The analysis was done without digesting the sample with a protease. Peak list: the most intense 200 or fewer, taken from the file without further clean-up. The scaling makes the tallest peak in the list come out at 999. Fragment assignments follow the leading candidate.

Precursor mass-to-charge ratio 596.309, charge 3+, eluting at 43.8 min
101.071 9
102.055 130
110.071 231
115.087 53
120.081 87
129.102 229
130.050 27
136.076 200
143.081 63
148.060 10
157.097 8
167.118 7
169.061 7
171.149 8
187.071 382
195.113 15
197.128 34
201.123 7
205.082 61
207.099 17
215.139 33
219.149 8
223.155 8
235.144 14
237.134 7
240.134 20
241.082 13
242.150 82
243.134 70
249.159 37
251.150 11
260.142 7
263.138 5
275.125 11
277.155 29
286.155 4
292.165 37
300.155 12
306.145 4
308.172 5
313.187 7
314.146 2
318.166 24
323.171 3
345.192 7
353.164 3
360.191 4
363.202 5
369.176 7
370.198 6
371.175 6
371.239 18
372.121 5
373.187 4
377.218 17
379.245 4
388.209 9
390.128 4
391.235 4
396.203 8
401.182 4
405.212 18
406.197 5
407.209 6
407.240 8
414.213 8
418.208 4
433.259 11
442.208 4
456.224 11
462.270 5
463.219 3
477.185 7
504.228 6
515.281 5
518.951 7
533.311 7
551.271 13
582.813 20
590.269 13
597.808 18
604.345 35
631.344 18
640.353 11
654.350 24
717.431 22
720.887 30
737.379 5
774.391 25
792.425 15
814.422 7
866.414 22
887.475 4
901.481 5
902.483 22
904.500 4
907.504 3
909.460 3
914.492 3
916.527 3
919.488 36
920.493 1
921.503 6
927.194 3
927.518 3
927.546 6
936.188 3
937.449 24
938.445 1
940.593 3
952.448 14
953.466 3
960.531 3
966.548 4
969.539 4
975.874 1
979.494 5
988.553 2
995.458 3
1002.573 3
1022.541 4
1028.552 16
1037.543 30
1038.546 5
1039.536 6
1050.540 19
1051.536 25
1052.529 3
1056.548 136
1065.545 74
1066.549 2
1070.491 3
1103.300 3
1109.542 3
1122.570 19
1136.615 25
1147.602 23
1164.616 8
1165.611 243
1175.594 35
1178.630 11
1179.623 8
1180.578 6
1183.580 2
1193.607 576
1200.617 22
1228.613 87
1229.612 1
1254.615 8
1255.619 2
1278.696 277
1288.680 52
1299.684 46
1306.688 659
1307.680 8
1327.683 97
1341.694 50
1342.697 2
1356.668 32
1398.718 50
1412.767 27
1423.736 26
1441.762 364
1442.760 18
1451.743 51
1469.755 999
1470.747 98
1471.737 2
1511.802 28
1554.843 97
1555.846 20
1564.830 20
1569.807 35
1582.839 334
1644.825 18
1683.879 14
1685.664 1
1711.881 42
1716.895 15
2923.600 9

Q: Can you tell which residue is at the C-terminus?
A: G (glycine).

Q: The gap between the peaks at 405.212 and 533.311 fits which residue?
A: That is a gap of 128.099, so it matches lysine (K) (residue mass 128.095).

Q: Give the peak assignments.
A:
* 205.082 = y2 +EG
* 318.166 = y3 +L
* 1070.491 = y9
* 1183.580 = y10 +L
* 1254.615 = y11 +A
* 1644.825 = y14 +VYK
* 143.081 = b2 +AA
* 242.150 = b3 +V
* 405.212 = b4 +Y
* 533.311 = b5 +K
* 604.345 = b6 +A
* 717.431 = b7 +L
* 919.488 = b9 +SD
* 1056.548 = b10 +H
* 1193.607 = b11 +H
* 1306.688 = b12 +I
* 1469.755 = b13 +Y
* 1582.839 = b14 +L
* 1711.881 = b15 +E
* 187.071 = y2-H2O
* 300.155 = y3-H2O
* 463.219 = y4-H2O
* 901.481 = b9-H2O
* 1175.594 = b11-H2O
* 1288.680 = b12-H2O
* 1451.743 = b13-H2O
* 1564.830 = b14-H2O
* 115.087 = a2
* 377.218 = a4
* 1028.552 = a10
* 1165.611 = a11
* 1278.696 = a12
* 1441.762 = a13
* 1554.843 = a14
* 1683.879 = a15
* 201.123 = int(LS)
* 215.139 = int(LE-CO)
* 223.155 = int(HI-CO)
* 235.144 = int(VY-CO)
* 243.134 = int(LE)
* 249.159 = int(IY-CO)
* 251.150 = int(HI)
* 263.138 = int(VY)
* 275.125 = int(HH)
* 277.155 = int(IY)
* 292.165 = int(YK)
* 363.202 = int(YKA)
* 388.209 = int(HHI)
* 391.235 = int(VYK)
* 406.197 = int(YLE)
* 414.213 = int(HIY)
* 462.270 = int(AVYK)
* 477.185 = int(SDHH)
* 551.271 = int(HHIY)
* 102.055 = immonium E
* 110.071 = immonium H
* 136.076 = immonium Y
* 920.493 = b9 iso1
* 1255.619 = y11 iso1
* 1442.760 = a13 iso1
* 1470.747 = b13 iso1
* 1555.846 = a14 iso1

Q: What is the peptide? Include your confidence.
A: AAVYKALSDHHIYLEG 99%

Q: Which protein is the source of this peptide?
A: Fructose-bisphosphate aldolase (ALDOA, A0ABI0NJ70), residues 292 to 307.